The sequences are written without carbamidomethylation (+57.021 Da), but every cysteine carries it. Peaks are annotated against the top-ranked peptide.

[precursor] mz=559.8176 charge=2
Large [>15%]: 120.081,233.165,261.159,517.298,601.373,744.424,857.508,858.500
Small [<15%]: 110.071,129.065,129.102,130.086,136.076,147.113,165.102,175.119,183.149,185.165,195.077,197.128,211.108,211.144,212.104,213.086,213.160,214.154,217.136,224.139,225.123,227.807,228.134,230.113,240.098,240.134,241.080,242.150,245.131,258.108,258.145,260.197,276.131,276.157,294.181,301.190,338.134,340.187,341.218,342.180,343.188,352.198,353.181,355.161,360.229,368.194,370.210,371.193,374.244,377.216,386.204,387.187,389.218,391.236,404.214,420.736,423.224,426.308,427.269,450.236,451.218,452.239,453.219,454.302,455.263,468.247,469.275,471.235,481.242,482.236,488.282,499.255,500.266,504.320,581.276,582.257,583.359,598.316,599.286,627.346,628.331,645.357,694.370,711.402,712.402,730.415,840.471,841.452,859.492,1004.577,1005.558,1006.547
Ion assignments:
- 147.113: y1 +K
- 260.197: y2 +L
- 391.236: y3 +M
- 504.320: y4 +L
- 601.373: y5 +P
- 301.190: y5²⁺
- 730.415: y6 +E
- 261.159: b2 +LF
- 389.218: b3 +Q
- 129.102: y1-H2O
- 130.086: y1-NH3
- 712.402: y6-H2O
- 840.471: y7-H2O
- 841.452: y7-NH3
- 420.736: y7-H2O²⁺
- 233.165: a2
- 183.149: int PL-CO
- 211.144: int PL
- 217.136: int LM-CO
- 230.113: int QE-CO
- 240.098: int QE-H2O
- 245.131: int LM
- 258.108: int QE
- 276.131: int FQ
- 340.187: int EPL
- 355.161: int QEP
- 468.247: int QEPL
- 120.081: immonium F
Ranked matches:
1) LFQEPLMLK (0.99)
Chemical formula: C53H87N11O13S | Calculated mass: 1117.6206 Da | Error: +0.1 ppm | Bonds covered: 7 of 8 | Measured neutral mass: 1117.621 Da
Looks chimeric with: LFLVQLQEK, 2+, precursor 559.33. Ions: y2 276.157, b3 374.244, y3 404.214, y4 517.298, y5 645.357, y6 744.424, y7 857.508, y8 1004.577

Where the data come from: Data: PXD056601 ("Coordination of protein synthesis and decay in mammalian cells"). Sample from Mus musculus. Digestion enzyme: trypsin. Instrument used: Orbitrap Exploris 480. Fragmentation used: HCD.